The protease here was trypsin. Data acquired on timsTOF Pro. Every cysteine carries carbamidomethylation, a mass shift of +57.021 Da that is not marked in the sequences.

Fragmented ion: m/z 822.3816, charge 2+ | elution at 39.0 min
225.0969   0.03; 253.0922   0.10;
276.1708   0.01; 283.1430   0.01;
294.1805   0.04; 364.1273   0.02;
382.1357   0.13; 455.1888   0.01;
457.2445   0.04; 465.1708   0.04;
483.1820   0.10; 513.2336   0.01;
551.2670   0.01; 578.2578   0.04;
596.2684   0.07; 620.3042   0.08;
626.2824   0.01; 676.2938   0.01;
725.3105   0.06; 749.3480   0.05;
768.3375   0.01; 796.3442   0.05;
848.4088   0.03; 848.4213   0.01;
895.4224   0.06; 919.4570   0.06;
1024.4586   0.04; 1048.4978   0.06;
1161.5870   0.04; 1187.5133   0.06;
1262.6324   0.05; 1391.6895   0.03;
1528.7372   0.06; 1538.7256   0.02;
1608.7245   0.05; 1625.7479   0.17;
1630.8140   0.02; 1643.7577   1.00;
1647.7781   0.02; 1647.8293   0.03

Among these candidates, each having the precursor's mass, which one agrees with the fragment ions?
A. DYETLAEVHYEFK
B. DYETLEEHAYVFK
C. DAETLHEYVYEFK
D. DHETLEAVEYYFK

Option D. Counting the matched b and y ions gives 2 for A, 2 for B, 4 for C and 20 for D.

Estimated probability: 0.99
Assignments: 1643.7577 prec, 382.1357 b3, 253.0922 b2, 483.1820 b4, 620.3042 y4, 596.2684 b5, 1048.4978 y8, 919.4570 y7, 1528.7372 y12, 1187.5133 b10, 895.4224 b8, 725.3105 b6, 1262.6324 y10, 796.3442 b7, 749.3480 y5, 578.2578 b5-18, 294.1805 y2, 457.2445 y3, 1161.5870 y9, 465.1708 b4-18, 1024.4586 b9, 1391.6895 y11, 225.0969 a2, 364.1273 b3-18, 848.4213 y6, 276.1708 y2-18, 455.1888 a4